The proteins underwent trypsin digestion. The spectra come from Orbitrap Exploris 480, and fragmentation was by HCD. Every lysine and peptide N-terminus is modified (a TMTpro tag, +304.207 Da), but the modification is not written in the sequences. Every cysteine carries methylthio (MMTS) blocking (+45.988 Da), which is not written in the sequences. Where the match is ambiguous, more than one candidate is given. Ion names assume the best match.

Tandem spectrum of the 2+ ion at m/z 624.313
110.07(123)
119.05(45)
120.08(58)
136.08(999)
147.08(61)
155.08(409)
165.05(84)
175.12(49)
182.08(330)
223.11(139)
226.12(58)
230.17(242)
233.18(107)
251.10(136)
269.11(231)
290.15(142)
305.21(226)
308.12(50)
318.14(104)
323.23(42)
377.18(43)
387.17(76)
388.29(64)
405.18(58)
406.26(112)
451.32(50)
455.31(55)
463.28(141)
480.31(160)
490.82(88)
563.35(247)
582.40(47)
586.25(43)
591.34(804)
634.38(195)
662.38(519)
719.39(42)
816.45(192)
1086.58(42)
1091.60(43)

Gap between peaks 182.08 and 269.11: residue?
The match is serine (S): gap 87.03, residue mass 87.03.

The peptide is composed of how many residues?
Number of residues: 9.

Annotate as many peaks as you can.
136.08 = imm(Y) | 155.08 = PG internal | 182.08 = y1+ | 226.12 = APG internal | 251.10 = y2-H2O+ | 269.11 = y2+ | 305.21 = whole tag | 308.12 = GYS internal | 318.14 = PGY internal | 405.18 = PGYS internal | 406.26 = b1+ | 463.28 = b2+ | 563.35 = a3+ | 586.25 = y5+ | 591.34 = b3+ | 634.38 = a4+ | 662.38 = b4+ | 816.45 = b6+

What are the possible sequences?
TGQAPGYSY (prob. 0.99)

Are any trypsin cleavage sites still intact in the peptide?
Count: 0.

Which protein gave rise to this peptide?
Cytochrome c (CYCS, P99999), residues 41 to 49.

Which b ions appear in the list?
b1, b2, b3, b4 and b6.